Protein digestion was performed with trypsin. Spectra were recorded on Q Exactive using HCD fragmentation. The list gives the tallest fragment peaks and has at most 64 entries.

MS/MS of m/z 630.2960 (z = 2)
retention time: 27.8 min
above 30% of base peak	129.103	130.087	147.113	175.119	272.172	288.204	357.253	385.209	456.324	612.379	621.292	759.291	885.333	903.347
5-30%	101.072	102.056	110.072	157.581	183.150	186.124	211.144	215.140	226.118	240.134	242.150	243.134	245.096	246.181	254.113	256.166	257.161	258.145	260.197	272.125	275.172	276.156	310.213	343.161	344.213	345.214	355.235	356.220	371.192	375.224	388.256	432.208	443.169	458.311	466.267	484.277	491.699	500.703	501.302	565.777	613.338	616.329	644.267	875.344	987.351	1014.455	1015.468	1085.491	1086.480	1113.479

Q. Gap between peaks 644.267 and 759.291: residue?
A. Peak-to-peak difference 115.024; matches aspartate (D), residue mass 115.027.

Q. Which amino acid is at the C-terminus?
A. Lysine, K.

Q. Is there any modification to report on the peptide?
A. Modifications to report: none.

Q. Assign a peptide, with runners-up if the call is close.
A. EGGREDDGSPLK
Chance of being right: 99%

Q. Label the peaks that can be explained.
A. 102.056 is a1 | 129.103 is y1-H2O | 130.087 is y1-NH3 | 147.113 is y1 | 260.197 is y2 | 357.253 is y3 | 443.169 is b9-H2O++ | 484.277 is y5-NH3 | 491.699 is b10-H2O++ | 500.703 is b10++ | 501.302 is y5 | 565.777 is y11++ | 616.329 is y6 | 621.292 is parent-H2O++ | 644.267 is b6 | 759.291 is b7 | 875.344 is a9 | 885.333 is b9-H2O | 903.347 is b9 | 1085.491 is a11 | 1113.479 is b11

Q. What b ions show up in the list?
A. b6, b7, b9, b10 and b11.

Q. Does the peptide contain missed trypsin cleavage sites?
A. After R4; 1 in total.

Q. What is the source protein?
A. Erythrocyte membrane protein band 4.1 like 2 (EPB41L2, A0A8V0XPT4, Gallus gallus), residues 572 to 583.

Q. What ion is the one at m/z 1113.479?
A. That peak, m/z 1113.479, is b11: the first 11 residues (EGGREDDGSPL), charge 1+.